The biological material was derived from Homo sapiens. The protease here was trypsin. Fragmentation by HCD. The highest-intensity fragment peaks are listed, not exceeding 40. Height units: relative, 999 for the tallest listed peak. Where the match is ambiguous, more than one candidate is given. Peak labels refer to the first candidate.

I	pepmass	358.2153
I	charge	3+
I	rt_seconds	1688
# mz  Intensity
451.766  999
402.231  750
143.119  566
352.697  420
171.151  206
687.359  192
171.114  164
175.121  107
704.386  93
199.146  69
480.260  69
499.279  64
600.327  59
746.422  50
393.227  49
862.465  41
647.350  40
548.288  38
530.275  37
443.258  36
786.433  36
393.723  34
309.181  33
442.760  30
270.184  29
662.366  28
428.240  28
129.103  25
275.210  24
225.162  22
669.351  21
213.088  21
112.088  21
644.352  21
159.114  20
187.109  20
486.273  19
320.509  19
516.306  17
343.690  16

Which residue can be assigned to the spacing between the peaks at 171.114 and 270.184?
The residue mass of valine (V) is 99.068, which matches the gap of 99.070.

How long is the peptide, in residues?
Its length is 10 residues.

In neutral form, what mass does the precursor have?
1071.624 Da, which is the difference m/z − 1.00728 multiplied by 3.

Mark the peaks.
| m/z | ion |
|---|---|
| 175.12 | y1 +R |
| 516.31 | y4 +ANR |
| 309.18 | y5^2 +T |
| 704.39 | y6 +S |
| 352.70 | y6^2 |
| 402.23 | y7^2 +V |
| 451.77 | y8^2 +V |
| 171.11 | b2 +GL |
| 270.18 | b3 +V |
| 428.24 | y3-NH3 |
| 499.28 | y4-NH3 |
| 600.33 | y5-NH3 |
| 687.36 | y6-NH3 |
| 343.69 | y6-H2O^2 |
| 786.43 | y7-NH3 |
| 393.23 | y7-H2O^2 |
| 393.72 | y7-NH3^2 |
| 442.76 | y8-H2O^2 |
| 443.26 | y8-NH3^2 |
| 143.12 | a2 |
| 159.11 | VS-CO internal |
| 171.15 | VV-CO internal |
| 187.11 | VS internal |
| 199.15 | VV internal |
| 112.09 | imm(R-NH3) |

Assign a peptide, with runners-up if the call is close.
GLVVSTANRR
Estimated probability: 0.99

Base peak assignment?
That peak, m/z 451.766, is y8^2: the last 8 residues (VVSTANRR), charge 2+.

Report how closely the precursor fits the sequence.
The error is +8.5 ppm, given a calculated m/z of 358.2122.

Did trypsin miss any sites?
Yes, 1: after R9.

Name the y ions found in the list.
y1, y4, y5, y6, y7 and y8.